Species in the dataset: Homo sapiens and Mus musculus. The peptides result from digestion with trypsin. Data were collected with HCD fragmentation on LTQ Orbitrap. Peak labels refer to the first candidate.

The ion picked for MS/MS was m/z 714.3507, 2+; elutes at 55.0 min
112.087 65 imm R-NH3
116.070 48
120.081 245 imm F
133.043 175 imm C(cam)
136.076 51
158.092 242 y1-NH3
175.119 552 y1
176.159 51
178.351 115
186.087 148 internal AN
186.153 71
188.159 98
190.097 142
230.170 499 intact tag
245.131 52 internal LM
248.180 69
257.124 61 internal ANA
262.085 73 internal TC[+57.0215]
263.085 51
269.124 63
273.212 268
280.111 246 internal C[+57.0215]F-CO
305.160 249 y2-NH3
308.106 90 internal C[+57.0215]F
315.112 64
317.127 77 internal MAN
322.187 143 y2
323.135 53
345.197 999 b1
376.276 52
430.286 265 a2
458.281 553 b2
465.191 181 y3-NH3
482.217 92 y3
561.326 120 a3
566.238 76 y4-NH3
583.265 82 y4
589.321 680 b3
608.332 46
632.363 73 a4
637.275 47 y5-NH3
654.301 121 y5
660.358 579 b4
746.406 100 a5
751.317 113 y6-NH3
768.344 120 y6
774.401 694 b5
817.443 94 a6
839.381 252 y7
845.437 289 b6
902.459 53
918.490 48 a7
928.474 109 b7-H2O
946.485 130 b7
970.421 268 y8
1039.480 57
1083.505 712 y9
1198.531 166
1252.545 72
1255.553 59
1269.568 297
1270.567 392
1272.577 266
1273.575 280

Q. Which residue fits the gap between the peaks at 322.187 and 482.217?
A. The step is 160.030; cysteine (C) with carbamidomethylation has residue mass 160.031 and matches it.

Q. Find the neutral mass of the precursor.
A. (m/z − 1.00728) × 2 = 1426.687 Da.

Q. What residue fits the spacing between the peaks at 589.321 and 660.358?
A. The separation is 71.037, consistent with alanine (A) at residue mass 71.037.

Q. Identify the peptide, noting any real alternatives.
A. [+229.1629]-DLMANATC[+57.0215]FR
Certainty: confident

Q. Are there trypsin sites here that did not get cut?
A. Missed sites: 0.

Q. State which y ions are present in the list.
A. y1, y2, y3, y4, y5, y6, y7, y8 and y9.

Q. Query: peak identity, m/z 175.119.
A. That peak, m/z 175.119, is y1: the last residue (R), charge 1+.